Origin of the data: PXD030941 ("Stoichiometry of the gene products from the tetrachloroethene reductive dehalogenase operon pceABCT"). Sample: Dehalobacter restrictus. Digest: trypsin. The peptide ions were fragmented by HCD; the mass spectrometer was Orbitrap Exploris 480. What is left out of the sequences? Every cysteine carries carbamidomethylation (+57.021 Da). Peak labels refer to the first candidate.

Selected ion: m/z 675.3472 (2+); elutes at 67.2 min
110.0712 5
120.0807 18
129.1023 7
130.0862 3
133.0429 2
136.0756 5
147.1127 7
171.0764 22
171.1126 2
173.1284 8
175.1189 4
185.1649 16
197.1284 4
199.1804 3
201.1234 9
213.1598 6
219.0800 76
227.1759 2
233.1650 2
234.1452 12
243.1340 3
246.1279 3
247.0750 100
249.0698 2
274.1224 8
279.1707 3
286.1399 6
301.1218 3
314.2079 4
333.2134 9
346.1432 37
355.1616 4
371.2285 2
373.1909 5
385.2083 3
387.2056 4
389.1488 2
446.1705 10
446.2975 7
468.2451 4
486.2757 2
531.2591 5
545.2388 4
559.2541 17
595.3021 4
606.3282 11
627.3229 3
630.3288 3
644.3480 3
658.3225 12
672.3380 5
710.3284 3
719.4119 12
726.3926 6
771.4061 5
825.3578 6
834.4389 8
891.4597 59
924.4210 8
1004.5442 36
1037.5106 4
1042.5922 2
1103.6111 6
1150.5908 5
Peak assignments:
mz,ion
247.08,b2+
219.08,a2+
891.46,y8+
346.14,b3+
1004.54,y9+
185.16,int. VI-CO
234.15,y2+
719.41,y6+
606.33,y5+
446.17,int. GDIC
333.21,y3+
274.12,int. IC
834.44,y7+
147.11,y1+
446.30,y4+
129.10,y1-H2O+
286.14,int. IGD
213.16,int. VI
1103.61,y10+
373.19,int. CLV
387.21,int. ICL
385.21,int. VIGD
246.13,int. IC-CO
130.09,y1-NH3+
389.15,int. DIC
171.11,int. IG
486.28,int. ICLV
133.04,imm(C(cam))
Assignment: DMVIGDICLVSK
Probability correct: 0.99
Modified residues: only the fixed ones | Molecular formula: C57H100N14O19S2 | Explained intensity: 69% | Bonds covered: 10 of 11 | From protein: Cyclic pyranopterin monophosphate synthase (moaC, A0A857DFB9) | Species: Dehalobacter restrictus
Probable co-eluting peptide: TVLLVDDAAFMR (2+), giving y1+ 175.12, b2+ 201.12, b3+ 314.21, y5+ 595.30, y6+ 710.33, y7+ 825.36, y8+ 924.42, y9+ 1037.51, y10+ 1150.59